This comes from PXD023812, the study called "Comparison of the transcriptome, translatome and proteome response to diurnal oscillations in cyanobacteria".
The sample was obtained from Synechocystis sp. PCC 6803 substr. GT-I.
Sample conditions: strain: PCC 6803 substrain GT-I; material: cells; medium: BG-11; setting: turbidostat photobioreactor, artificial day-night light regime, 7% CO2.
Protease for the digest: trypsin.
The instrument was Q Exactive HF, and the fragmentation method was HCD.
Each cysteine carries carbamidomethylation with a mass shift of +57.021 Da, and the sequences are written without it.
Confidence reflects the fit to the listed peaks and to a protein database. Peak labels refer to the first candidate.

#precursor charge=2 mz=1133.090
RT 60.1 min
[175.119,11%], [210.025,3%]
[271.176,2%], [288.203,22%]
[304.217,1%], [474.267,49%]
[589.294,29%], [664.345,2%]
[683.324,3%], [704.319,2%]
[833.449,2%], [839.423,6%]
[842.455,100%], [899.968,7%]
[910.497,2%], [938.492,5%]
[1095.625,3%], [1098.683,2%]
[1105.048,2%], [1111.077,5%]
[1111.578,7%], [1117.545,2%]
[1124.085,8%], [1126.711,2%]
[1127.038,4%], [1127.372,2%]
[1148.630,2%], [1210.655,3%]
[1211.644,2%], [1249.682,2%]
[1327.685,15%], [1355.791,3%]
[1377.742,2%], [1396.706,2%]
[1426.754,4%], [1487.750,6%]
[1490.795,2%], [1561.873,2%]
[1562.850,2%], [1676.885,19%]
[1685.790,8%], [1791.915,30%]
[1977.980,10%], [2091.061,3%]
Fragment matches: 175.119 y1+ | 288.203 y2+ | 474.267 y4+ | 589.294 y5+ | 704.319 y6+ | 1117.545 y10+ | 1327.685 y12+ | 664.345 y12++ | 1426.754 y13+ | 842.455 y15++ | 899.968 y16++ | 683.324 b6+ | 839.423 b7+ | 938.492 b8+ | 1148.630 b10+ | 1249.682 b11+ | 1377.742 b12+ | 1676.885 b15+ | 1791.915 b16+ | 1977.980 b18+ | 2091.061 b19+ | 271.176 y2-NH3+ | 833.449 y15-H2O++ | 910.497 a8+ | 1124.085 prec-H2O++
Match: (pyro)-QLLEDTRVPLTQALDDGEIR (prob. 99%)
Molecular formula: C97H161N27O35 | Theoretical neutral mass: 2264.1648 Da | Intensity explained: 85% | Bond coverage: 13 of 19 | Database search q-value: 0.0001 | Source protein: Chaperone protein dnaK1 (dnaK1, Q55154) | Organism: Synechocystis sp. | Measured neutral mass: 2264.165 Da | Order not fixed by the main ion series: Q1-E4, P9-L10, A13-L14, G17-E18